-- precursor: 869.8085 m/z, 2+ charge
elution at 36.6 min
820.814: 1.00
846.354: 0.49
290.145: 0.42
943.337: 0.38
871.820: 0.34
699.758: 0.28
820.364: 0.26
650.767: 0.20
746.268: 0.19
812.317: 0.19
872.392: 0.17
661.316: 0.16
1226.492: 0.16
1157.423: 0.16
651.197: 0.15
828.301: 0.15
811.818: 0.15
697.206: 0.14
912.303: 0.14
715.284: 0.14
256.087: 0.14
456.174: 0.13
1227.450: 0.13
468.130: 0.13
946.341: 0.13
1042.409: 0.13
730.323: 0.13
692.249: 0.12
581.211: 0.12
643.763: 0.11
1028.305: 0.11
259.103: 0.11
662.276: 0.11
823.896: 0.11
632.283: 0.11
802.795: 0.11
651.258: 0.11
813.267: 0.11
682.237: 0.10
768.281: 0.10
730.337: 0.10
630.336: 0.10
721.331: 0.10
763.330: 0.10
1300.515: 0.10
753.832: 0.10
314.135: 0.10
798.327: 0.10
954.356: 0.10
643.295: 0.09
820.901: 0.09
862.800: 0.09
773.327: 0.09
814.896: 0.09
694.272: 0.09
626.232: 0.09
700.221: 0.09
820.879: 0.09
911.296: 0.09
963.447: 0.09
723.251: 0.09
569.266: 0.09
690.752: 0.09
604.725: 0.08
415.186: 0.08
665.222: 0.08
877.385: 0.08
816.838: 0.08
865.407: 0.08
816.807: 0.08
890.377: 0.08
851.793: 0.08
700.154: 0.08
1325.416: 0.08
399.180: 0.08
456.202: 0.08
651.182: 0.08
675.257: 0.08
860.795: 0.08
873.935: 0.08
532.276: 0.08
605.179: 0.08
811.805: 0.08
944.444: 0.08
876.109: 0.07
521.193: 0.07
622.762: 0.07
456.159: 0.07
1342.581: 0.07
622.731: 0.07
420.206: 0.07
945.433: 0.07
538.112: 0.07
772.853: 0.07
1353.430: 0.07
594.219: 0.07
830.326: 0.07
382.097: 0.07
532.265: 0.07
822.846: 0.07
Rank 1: LEGDS[Phospho]DVDS[Phospho]ELEDR (confidence 99%)
Mods: phosphorylation on S5 and phosphorylation on S9
Theoretical neutral mass: 1737.6020 Da
Intensity explained: 28%
Backbone bonds with an ion: 9 of 13
Taxon: Homo sapiens
Peak assignments: 820.814 (p-98(2+)); 290.145 (y2); 943.337 (y7); 699.758 (y12-98(2+)); 661.316 (y5); 1157.423 (y9); 828.301 (y6); 697.206 (b6); 1042.409 (y8); 813.267 (y13(2+)); 730.337 (y6-98); 643.295 (y5-18); 911.296 (b8); 415.186 (b4); 860.795 (p-18(2+)); 532.276 (y4); 944.444 (y8-98)

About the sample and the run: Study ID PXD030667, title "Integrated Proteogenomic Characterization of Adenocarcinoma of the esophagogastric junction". The analysed material came from Homo sapiens. Digest: trypsin. The measurements were made on autoflex.